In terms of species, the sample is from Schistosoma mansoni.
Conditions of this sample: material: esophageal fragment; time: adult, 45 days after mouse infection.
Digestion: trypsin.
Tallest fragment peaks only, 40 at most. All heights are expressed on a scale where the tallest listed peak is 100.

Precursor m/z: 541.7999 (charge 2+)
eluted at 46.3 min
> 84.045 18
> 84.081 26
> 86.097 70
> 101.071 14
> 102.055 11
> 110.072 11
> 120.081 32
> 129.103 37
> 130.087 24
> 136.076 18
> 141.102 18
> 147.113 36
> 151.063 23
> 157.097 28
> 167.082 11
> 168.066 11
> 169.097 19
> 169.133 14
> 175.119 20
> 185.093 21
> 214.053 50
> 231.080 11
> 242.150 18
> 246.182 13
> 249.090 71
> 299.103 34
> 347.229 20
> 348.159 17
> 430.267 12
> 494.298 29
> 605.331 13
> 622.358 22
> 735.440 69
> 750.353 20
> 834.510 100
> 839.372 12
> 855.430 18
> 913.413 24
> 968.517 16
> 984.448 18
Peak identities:
84.045,imm Q-17
84.081,imm K-17
86.097,imm L/I
101.071,imm Q
120.081,imm F
129.103,y1-18
130.087,y1-17
147.113,y1
185.093,b2-64
231.080,b2-18
242.150,int LQ
246.182,y2
249.090,b2
347.229,y3
348.159,b3
494.298,y4
605.331,y5-17
622.358,y5
735.440,y6
834.510,y7
Proposed peptide: TM(+15.99)VLQFTVK [99%]
Modified residues: oxidation on M2
Matched intensity: 63%
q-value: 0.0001
Stretches of unproven order: T1-M2